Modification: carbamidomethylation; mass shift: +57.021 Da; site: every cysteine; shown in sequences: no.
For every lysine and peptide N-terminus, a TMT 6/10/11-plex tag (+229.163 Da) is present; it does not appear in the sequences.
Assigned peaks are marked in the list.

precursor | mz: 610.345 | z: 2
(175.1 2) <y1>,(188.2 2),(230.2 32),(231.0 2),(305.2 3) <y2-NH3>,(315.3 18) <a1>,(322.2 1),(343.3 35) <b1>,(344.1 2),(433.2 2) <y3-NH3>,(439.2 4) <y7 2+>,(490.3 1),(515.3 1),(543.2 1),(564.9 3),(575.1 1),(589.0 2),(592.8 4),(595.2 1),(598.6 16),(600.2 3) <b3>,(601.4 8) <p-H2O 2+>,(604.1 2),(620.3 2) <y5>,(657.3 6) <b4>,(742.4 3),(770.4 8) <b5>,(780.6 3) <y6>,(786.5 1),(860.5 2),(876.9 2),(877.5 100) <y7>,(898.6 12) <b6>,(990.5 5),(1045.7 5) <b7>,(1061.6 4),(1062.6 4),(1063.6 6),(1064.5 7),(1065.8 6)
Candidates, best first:
1. LPCGIQFR [99%]
Explained intensity: 65%
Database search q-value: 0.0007
Species: Paratrimastix pyriformis

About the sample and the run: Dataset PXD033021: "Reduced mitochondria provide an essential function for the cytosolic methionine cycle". This sample is of Paratrimastix pyriformis origin. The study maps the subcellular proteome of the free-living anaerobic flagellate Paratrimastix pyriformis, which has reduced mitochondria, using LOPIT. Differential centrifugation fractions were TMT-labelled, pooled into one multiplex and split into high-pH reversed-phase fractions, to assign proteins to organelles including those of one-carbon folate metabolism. Conditions of this sample: material: cells; tmt channels: differential centrifugation subcellular fractions (LOPIT). Peptides were generated by digestion with trypsin. Fragmentation was carried out by CID, with Orbitrap Fusion as the instrument. Fragments were measured at unit resolution, so match them within 0.5 m/z.